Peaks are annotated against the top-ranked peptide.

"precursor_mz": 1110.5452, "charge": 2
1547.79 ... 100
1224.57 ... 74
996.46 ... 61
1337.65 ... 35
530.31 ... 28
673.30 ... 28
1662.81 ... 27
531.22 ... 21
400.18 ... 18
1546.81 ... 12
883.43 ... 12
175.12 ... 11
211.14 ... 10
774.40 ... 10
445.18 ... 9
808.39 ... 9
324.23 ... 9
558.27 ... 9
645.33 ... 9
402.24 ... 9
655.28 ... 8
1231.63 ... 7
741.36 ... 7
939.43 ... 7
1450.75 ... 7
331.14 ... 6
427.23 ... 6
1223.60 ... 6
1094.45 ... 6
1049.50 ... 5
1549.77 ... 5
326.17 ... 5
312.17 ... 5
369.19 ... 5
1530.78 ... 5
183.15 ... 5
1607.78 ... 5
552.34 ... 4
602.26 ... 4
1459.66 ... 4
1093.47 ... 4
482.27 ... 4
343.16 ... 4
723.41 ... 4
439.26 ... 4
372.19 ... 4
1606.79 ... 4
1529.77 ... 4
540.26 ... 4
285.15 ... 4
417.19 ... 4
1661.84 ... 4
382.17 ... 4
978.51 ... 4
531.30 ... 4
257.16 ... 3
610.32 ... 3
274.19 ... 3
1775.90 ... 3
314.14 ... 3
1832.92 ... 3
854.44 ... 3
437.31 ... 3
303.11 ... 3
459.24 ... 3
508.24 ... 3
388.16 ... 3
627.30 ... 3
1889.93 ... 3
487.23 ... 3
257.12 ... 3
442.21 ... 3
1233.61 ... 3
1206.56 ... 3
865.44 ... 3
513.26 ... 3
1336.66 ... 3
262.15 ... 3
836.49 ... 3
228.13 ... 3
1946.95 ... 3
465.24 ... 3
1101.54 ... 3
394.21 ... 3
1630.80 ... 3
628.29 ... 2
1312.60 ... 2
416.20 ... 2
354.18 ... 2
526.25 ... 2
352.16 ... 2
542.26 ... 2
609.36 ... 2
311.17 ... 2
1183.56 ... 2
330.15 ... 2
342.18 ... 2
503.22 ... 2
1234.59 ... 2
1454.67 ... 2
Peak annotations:
175.12 → y(1)+
274.19 → y(2)+
402.24 → y(4)+
530.31 → y(5)+
645.33 → y(6)+
808.39 → y(7)+
939.43 → y(8)+
996.46 → y(9)+
1224.57 → y(11)+
1337.65 → y(12)+
1450.75 → y(13)+
1547.79 → y(14)+
774.40 → y(14)++
1662.81 → y(15)+
1775.90 → y(16)+
1832.92 → y(17)+
1889.93 → y(18)+
1946.95 → y(19)+
331.14 → b(4)+
388.16 → b(5)+
445.18 → b(6)+
558.27 → b(7)+
673.30 → b(8)+
883.43 → b(10)+
257.16 → y(2)-NH3+
1093.47 → y(10)-H2O+
1094.45 → y(10)-NH3+
1206.56 → y(11)-H2O+
1529.77 → y(14)-H2O+
540.26 → b(7)-H2O+
655.28 → b(8)-H2O+
978.51 → b(11)-H2O+
417.19 → a(6)+
1101.54 → precursor-H2O++
183.15 → internal-PL-CO
211.14 → internal-PL
228.13 → internal-GGL
257.12 → internal-QGA
285.15 → internal-GGGL
303.11 → internal-MGGG
324.23 → internal-PLL
326.17 → internal-LDP
343.16 → internal-GGLD
437.31 → internal-PLLL
439.26 → internal-LDPL
552.34 → internal-PLLLN[Deamidated]
609.36 → internal-PLLLN[Deamidated]G
1530.78 → y(14)-H2O+ iso1
Matches:
1. AAMGGGLDPLLLN[Deamidated]GMYDQGAVR (0.99)
Modified residues: deamidation on N13
Elemental formula: C95H154N26O31S2
Precursor error: +2.0 ppm
Cleavages seen: 17 of 21
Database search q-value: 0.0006

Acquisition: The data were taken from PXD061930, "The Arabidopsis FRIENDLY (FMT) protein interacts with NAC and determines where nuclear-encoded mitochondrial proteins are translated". Material from Arabidopsis thaliana was analysed. Experimental condition: material: seedlings; time: 8 days growth, 6 h biotin labelling; medium: liquid medium; extract: streptavidin-purified biotinylated proteins, on-bead trypsin digest. Enzyme used for proteolysis: trypsin. Data were collected on Q Exactive Plus.